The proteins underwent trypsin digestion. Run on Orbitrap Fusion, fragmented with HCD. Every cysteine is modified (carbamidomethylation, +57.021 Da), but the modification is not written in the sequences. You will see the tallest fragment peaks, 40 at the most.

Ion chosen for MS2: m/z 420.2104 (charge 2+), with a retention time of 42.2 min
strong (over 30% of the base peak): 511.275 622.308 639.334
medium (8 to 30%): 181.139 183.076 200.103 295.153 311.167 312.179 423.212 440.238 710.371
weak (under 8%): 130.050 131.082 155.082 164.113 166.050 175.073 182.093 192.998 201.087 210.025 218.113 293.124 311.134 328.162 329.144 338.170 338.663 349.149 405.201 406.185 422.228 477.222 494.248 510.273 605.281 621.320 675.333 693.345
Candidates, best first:
1. EAQAQHR: fair
Fragment annotation: y2 at 312.179, y3 at 440.238, y4 at 511.275, y5 at 639.334, y6 at 710.371, b2 at 201.087, b3 at 329.144, y2-NH3 at 295.153, y3-H2O at 422.228, y3-NH3 at 423.212, y4-NH3 at 494.248, y5-NH3 at 622.308, y6-NH3 at 693.345, b2-H2O at 183.076, b3-H2O at 311.134, int. AQ at 200.103, int. QAQ at 328.162